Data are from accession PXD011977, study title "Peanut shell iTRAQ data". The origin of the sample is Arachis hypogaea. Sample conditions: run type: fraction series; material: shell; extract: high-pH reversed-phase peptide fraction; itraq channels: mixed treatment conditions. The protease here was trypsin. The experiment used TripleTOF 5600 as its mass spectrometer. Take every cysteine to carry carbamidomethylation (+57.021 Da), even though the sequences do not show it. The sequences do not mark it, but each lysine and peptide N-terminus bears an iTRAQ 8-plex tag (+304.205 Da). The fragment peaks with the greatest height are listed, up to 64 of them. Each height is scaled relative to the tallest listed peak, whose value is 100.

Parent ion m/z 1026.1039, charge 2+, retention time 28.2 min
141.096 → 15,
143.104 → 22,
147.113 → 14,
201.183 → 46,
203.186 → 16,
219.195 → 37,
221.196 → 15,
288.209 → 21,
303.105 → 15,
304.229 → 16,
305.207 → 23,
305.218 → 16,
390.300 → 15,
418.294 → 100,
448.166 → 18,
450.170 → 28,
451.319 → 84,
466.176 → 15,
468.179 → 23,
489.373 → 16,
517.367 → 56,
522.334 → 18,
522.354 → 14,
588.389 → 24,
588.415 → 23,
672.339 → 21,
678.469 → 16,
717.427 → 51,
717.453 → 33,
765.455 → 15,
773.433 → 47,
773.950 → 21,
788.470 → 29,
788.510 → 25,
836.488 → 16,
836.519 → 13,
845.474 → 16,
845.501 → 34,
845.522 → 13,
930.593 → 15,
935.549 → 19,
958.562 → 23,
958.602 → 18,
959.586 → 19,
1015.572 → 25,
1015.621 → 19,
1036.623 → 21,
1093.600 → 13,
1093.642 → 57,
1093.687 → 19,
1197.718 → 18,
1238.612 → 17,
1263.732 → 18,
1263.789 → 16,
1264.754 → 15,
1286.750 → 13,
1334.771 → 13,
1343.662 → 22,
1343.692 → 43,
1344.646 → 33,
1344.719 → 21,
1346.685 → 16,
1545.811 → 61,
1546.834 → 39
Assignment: LVAEAGIGTVASGVAK, 0.99
Monoisotopic mass: 2050.2248 Da
Backbone bonds with an ion: 11 of 15
Observed mass: 2050.193 Da
Order taken from the database: A3-E4, T9-V10, S12-V14
Ion assignments:
141.096 → 15 = unknown,
143.104 → 22 = unknown,
147.113 → 14 = unknown,
201.183 → 46 = unknown,
203.186 → 16 = unknown,
219.195 → 37 = unknown,
221.196 → 15 = unknown,
288.209 → 21 = unknown,
303.105 → 15 = unknown,
304.229 → 16 = unknown,
305.207 → 23 = unknown,
305.218 → 16 = unknown,
390.300 → 15 = a1,
418.294 → 100 = b1,
448.166 → 18 = unknown,
450.170 → 28 = unknown,
451.319 → 84 = y1,
466.176 → 15 = unknown,
468.179 → 23 = unknown,
489.373 → 16 = a2,
517.367 → 56 = b2,
522.334 → 18 = unknown,
522.354 → 14 = y2,
588.389 → 24 = unknown,
588.415 → 23 = unknown,
672.339 → 21 = unknown,
678.469 → 16 = unknown,
717.427 → 51 = unknown,
717.453 → 33 = b4,
765.455 → 15 = unknown,
773.433 → 47 = unknown,
773.950 → 21 = unknown,
788.470 → 29 = b5,
788.510 → 25 = unknown,
836.488 → 16 = unknown,
836.519 → 13 = y6,
845.474 → 16 = unknown,
845.501 → 34 = b6,
845.522 → 13 = unknown,
930.593 → 15 = a7,
935.549 → 19 = unknown,
958.562 → 23 = unknown,
958.602 → 18 = b7,
959.586 → 19 = unknown,
1015.572 → 25 = unknown,
1015.621 → 19 = b8,
1036.623 → 21 = y8,
1093.600 → 13 = unknown,
1093.642 → 57 = y9,
1093.687 → 19 = unknown,
1197.718 → 18 = b10-H2O,
1238.612 → 17 = unknown,
1263.732 → 18 = unknown,
1263.789 → 16 = unknown,
1264.754 → 15 = unknown,
1286.750 → 13 = b11,
1334.771 → 13 = y12,
1343.662 → 22 = unknown,
1343.692 → 43 = unknown,
1344.646 → 33 = unknown,
1344.719 → 21 = unknown,
1346.685 → 16 = unknown,
1545.811 → 61 = unknown,
1546.834 → 39 = unknown